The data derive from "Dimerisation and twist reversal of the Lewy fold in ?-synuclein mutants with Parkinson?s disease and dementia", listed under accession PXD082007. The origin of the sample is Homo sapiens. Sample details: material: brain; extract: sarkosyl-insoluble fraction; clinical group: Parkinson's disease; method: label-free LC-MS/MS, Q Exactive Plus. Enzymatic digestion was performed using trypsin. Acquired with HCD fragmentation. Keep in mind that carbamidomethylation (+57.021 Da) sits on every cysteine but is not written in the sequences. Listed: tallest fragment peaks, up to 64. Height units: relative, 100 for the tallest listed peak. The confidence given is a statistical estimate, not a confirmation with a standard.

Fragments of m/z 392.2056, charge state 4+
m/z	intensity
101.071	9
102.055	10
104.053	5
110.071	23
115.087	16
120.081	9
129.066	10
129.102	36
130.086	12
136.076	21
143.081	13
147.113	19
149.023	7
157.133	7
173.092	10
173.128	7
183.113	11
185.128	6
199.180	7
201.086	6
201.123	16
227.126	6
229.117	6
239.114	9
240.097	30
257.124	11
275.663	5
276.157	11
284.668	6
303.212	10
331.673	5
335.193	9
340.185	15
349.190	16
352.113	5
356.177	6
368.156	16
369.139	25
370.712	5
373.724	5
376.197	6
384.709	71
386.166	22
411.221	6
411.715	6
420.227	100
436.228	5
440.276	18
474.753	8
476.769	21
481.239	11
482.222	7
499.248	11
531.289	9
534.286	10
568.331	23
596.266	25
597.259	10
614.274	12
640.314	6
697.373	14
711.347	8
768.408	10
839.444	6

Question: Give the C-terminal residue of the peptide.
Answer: Lysine, symbol K.

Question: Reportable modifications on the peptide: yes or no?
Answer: None.

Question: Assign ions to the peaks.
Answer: 147.113: y1 +K; 303.212: y2 +R; 440.276: y3 +H; 568.331: y4 +Q; 284.668: y4²⁺; 697.373: y5 +E; 349.190: y5²⁺; 768.408: y6 +A; 384.709: y6²⁺; 839.444: y7 +A; 420.227: y7²⁺; 476.769: y8²⁺ +L; 534.286: y9²⁺ +D; 257.124: b2 +QQ; 386.166: b3 +E; 499.248: b4 +L; 614.274: b5 +D; 129.102: y1-H2O; 130.086: y1-NH3; 276.157: y4-NH3²⁺; 340.185: y5-H2O²⁺; 376.197: y6-NH3²⁺; 411.221: y7-H2O²⁺; 411.715: y7-NH3²⁺; 239.114: b2-H2O; 240.097: b2-NH3; 368.156: b3-H2O; 369.139: b3-NH3; 481.239: b4-H2O; 482.222: b4-NH3; 596.266: b5-H2O; 101.071: a1; 115.087: internal AA-CO; 143.081: internal AA; 157.133: internal LA-CO; 173.092: internal AE-CO; 185.128: internal LA; 201.086: internal AE; 201.123: internal LD-CO; 229.117: internal LD; 102.055: immonium E; 110.071: immonium H

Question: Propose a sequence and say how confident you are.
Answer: QQELDLAAEQHRK
Assignment confidence: 0.99

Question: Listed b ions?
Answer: b2, b3, b4 and b5.

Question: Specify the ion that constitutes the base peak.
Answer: The ion at m/z 420.227 is y7²⁺, corresponding to the last 7 residues (AAEQHRK), charge 2+.